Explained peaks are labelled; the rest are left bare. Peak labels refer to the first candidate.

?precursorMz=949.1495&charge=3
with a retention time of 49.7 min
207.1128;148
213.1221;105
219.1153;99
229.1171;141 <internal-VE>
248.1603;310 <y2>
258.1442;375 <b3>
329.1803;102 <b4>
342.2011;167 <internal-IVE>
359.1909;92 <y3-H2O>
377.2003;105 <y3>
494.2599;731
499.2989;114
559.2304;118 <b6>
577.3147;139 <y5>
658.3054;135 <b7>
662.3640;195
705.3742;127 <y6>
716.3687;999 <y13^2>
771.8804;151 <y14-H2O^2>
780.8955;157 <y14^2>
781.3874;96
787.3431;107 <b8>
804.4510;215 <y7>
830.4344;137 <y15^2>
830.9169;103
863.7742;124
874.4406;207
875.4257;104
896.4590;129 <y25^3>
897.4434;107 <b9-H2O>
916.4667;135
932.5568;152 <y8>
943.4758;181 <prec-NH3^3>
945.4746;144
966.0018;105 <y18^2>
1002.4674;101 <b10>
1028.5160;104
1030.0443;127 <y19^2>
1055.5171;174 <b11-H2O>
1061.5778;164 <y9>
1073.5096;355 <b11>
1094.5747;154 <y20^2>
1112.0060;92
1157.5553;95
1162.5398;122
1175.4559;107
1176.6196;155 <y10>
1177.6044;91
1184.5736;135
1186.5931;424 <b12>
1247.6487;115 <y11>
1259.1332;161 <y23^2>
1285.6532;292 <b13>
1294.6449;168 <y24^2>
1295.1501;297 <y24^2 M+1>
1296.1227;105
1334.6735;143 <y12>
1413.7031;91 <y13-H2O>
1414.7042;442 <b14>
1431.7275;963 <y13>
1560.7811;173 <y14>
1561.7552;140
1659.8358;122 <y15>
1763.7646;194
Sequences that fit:
1) SAVADDVEKSAIVEPSADEKVQSIETK (prob. 0.99)
Calculated monoisotopic mass: 2844.4240 Da; Precursor mass error: +0.9 ppm; Intensity explained: 72%; Protein: Uncharacterized protein (A0A7M7Q3P4); Protein's organism: Nasonia vitripennis; Observed mass: 2844.427 Da

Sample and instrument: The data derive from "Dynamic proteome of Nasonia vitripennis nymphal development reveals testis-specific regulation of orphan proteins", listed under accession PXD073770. Sample species: Nasonia vitripennis. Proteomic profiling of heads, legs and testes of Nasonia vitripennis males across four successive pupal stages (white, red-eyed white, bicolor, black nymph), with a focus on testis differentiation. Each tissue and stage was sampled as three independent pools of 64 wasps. Digested with trypsin. The measurements were made on Q Exactive HF.